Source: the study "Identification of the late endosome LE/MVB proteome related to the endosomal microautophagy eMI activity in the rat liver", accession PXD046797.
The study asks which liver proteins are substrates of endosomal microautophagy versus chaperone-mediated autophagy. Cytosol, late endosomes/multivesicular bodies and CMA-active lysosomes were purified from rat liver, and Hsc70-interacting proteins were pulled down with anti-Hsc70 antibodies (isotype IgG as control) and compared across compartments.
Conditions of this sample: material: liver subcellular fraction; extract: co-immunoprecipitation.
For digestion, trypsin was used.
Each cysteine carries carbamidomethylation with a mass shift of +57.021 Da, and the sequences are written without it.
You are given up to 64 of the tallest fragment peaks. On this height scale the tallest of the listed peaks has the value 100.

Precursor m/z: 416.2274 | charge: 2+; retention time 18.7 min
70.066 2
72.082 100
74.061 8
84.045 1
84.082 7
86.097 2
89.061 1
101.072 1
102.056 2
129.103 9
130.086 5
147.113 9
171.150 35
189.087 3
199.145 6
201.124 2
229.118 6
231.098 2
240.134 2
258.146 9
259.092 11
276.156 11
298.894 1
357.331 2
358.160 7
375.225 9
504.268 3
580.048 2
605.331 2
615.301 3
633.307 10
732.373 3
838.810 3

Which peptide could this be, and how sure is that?
VVEEVEK
Match confidence: 99%

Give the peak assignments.
Imm-V 72.082
Imm-E-H2O 84.045
Imm-K-NH3 84.082
Imm-E 102.056
y1-H2O 129.103
y1-NH3 130.086
y1 147.113
a2 171.150
b2 199.145
int(VE-CO) 201.124
int(VE) 229.118
int(EE-CO) 231.098
y2-H2O 258.146
int(EE) 259.092
y2 276.156
int(VEE) 358.160
y3 375.225
y4 504.268
y5-H2O 615.301
y5 633.307
y6 732.373

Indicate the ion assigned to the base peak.
m/z 72.082 is due to Imm-V, that is, the immonium ion of valine.

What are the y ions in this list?
y1, y2, y3, y4, y5 and y6.

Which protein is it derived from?
Cytosolic 10-formyltetrahydrofolate dehydrogenase (Aldh1l1, P28037), residues 727 to 733; the same sequence is also encoded elsewhere (other genes: 2).

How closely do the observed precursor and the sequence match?
Error +2.0 ppm vs. calculated m/z 416.2266.